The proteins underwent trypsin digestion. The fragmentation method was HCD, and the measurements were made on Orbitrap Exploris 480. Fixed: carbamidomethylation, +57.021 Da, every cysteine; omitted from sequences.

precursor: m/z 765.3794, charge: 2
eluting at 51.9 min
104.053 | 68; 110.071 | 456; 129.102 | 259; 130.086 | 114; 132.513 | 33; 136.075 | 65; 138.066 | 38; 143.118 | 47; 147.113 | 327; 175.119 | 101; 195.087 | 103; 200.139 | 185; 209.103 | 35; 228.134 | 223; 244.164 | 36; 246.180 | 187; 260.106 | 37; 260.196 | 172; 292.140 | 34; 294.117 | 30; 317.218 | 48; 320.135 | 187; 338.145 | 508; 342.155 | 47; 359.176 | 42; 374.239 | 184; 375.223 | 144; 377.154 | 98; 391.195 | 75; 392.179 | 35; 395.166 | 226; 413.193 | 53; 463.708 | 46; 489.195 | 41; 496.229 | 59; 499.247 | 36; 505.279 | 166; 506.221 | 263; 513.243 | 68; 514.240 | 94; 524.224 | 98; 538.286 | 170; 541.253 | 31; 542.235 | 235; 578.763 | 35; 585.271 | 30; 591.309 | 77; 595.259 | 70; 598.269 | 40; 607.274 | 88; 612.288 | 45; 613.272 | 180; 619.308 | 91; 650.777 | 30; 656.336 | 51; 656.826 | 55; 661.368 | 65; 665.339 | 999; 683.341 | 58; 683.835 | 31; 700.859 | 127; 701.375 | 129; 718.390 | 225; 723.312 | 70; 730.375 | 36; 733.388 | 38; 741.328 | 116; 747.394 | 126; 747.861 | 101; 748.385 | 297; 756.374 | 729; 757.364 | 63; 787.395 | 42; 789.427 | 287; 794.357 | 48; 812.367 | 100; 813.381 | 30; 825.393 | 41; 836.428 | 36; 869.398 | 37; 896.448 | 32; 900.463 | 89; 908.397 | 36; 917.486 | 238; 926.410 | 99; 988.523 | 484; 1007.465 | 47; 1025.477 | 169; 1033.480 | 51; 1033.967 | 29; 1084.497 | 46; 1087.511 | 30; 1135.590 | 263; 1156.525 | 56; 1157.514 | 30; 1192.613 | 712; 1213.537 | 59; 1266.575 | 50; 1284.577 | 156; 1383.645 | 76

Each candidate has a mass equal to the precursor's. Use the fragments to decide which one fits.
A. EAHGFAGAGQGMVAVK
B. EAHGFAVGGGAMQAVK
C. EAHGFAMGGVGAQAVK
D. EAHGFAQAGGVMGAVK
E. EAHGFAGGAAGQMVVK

Answer: D
Ion matches (b and y): 21 for A, 17 for B, 17 for C, 30 for D and 18 for E.

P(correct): 99%
Labelled peaks: [(147.113, "y1 +K"), (246.180, "y2 +V"), (317.218, "y3 +A"), (374.239, "y4 +G"), (505.279, "y5 +M"), (661.368, "y7 +GV"), (718.390, "y8 +G"), (789.427, "y9 +A"), (917.486, "y10 +Q"), (988.523, "y11 +A"), (1135.590, "y12 +F"), (1192.613, "y13 +G"), (665.339, "y14++ +H"), (700.859, "y15++ +A"), (338.145, "b3 +EAH"), (395.166, "b4 +G"), (542.235, "b5 +F"), (613.272, "b6 +A"), (741.328, "b7 +Q"), (812.367, "b8 +A"), (926.410, "b10 +GG"), (463.708, "b10++"), (1025.477, "b11 +V"), (513.243, "b11++"), (1156.525, "b12 +M"), (578.763, "b12++"), (1213.537, "b13 +G"), (607.274, "b13++"), (1284.577, "b14 +A"), (1383.645, "b15 +V"), (129.102, "y1-H2O"), (130.086, "y1-NH3"), (900.463, "y10-NH3"), (656.826, "y14-NH3++"), (320.135, "b3-H2O"), (377.154, "b4-H2O"), (524.224, "b5-H2O"), (595.259, "b6-H2O"), (794.357, "b8-H2O"), (908.397, "b10-H2O"), (1007.465, "b11-H2O"), (598.269, "b13-H2O++"), (1266.575, "b14-H2O"), (514.240, "a5"), (756.374, "precursor-H2O++"), (195.087, "internal HG"), (209.103, "internal AH"), (228.134, "internal GAV"), (260.106, "internal MGA"), (342.155, "internal HGF"), (359.176, "internal VMGA"), (413.193, "internal AHGF"), (104.053, "M immonium"), (110.071, "H immonium")]